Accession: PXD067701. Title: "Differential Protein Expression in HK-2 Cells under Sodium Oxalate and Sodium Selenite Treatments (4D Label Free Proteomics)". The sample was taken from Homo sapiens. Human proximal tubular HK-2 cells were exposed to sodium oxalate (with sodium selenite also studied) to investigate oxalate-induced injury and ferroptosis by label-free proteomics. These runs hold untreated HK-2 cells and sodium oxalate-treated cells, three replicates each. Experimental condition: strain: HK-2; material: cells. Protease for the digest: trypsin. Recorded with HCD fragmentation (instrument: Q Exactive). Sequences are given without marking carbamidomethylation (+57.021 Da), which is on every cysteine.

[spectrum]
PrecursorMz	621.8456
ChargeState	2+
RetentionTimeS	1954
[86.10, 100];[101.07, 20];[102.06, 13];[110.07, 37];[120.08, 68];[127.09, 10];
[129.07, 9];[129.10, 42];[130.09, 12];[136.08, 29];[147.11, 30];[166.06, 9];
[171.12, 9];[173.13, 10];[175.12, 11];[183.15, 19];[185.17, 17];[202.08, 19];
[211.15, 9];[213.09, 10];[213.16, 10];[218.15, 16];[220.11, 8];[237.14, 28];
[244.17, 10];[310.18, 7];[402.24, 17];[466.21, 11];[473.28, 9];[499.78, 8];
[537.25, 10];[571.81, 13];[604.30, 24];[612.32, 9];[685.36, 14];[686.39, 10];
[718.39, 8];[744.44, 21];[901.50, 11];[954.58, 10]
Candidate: SNSPISALAPTGK (high, 85%); else something else (very low, 15%)
Chemical formula: C53H91N15O19; Calculated monoisotopic mass: 1241.6616 Da; Explained intensity: 35%; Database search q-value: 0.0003; Precursor neutral mass: 1241.677 Da; Termini: one end was not made by the enzyme; Residues the ladder does not order: S1-N2, P4-I5, S6-L8, P10-G12
Peak annotations: {"86.10": "immonium L/I", "129.10": "y1-18", "130.09": "y1-17", "147.11": "y1", "202.08": "b2", "402.24": "y4", "473.28": "y5", "744.44": "y8", "954.58": "y10"}